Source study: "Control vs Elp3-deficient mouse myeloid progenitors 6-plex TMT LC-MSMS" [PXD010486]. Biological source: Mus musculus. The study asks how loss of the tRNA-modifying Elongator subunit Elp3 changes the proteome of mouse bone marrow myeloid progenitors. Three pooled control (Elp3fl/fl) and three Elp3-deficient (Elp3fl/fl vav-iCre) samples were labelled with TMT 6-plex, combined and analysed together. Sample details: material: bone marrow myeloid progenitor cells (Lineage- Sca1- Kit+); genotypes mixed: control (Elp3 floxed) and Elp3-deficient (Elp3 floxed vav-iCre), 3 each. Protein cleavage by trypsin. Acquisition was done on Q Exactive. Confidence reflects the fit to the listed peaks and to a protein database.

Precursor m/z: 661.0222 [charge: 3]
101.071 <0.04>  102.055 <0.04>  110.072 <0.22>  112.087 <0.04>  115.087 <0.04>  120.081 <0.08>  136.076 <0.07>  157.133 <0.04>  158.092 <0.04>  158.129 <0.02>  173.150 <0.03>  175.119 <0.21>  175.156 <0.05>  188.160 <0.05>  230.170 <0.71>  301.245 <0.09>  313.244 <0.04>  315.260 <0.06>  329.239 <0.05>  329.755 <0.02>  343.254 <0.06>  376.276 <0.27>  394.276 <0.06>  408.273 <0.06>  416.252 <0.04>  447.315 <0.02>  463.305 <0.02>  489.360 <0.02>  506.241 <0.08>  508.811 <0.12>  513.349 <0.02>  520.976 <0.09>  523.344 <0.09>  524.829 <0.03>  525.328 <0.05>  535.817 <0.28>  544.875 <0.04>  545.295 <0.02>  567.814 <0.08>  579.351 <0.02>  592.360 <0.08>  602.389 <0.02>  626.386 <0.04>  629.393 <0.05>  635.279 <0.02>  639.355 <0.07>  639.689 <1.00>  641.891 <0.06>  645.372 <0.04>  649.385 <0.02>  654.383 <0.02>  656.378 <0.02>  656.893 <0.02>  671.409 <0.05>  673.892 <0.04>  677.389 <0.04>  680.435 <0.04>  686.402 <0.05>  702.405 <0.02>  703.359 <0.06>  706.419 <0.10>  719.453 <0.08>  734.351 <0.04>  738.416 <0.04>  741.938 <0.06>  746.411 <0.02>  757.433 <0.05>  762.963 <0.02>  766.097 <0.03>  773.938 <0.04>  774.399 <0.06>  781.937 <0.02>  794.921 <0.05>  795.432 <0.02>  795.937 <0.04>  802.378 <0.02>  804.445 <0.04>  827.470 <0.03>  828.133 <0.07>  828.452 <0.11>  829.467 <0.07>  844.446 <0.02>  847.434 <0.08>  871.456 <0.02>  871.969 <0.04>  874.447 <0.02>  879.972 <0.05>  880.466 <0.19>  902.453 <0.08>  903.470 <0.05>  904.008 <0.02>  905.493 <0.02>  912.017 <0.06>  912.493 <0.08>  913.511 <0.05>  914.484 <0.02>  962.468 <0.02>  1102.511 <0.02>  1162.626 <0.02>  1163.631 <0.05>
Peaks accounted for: 102.06: imm(E), 112.09: imm(R-NH3), 158.09: y1-NH3, 175.12: y1, 230.17: cleaved tag, 301.25: a1, 329.24: b1, 408.27: b3²⁺, 506.24: y4, 567.81: b6²⁺, 635.28: y5, 639.69: p-CH4SO³⁺, 673.89: b8²⁺, 734.35: y6, 738.42: b9²⁺, 773.94: b10²⁺, 847.43: y7, 962.47: y8
Best candidate: (tmt)-VK(tmt)EGM(ox)N(deam)IVEAMER - strong, 90%
Chemical formula: C78[13C]8H147N19[15N]2O27S2
Mass error: +1.1 ppm
Share of listed intensity explained: 38%
Backbone bonds with an ion: 9 of 12
Protein: Peptidyl-prolyl cis-trans isomerase A (Ppia, P17742)
Position in protein: 132-144